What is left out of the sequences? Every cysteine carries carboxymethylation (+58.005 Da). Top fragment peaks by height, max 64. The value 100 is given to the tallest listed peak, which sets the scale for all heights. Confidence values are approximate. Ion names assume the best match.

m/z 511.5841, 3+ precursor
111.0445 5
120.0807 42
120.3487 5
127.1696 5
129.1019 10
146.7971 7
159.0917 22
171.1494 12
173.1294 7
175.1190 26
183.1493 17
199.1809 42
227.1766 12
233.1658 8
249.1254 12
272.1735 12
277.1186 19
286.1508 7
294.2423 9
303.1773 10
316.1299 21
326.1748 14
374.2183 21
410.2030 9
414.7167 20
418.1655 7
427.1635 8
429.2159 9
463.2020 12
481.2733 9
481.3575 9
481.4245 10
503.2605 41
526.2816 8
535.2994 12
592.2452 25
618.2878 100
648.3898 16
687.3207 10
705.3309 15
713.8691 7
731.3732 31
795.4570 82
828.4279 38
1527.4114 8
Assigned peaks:
imm F 120.0807
imm W 159.0917
y1 175.1190
a2 249.1254
b2 277.1186
y2-NH3 286.1508
y2 303.1773
internal EW 316.1299
internal PLD 326.1748
y3 374.2183
y7²⁺ 414.7167
internal WEL 429.2159
b3 463.2020
y4 503.2605
b4 592.2452
y5 618.2878
b5-H2O 687.3207
b5 705.3309
y6 731.3732
y7 828.4279
What it could be: {"FEWELPLDEAQR": "99%"}
Modified residues: none
Molecular formula: C70H101N17O22
Precursor error: -0.2 ppm
Matched intensity: 60%
Bonds covered: 10 of 11
Species: Homo sapiens
Precursor neutral mass: 1531.730 Da
Order not shown by the fragments: F1-E2

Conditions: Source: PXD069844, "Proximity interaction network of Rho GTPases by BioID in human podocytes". Species of origin: Homo sapiens. Experimental condition: material: immortalized podocytes, streptavidin pulldown; treatment: BioID bait Cdc42; genotype: wild type. The protease here was trypsin. Note that the instrument was Orbitrap Fusion.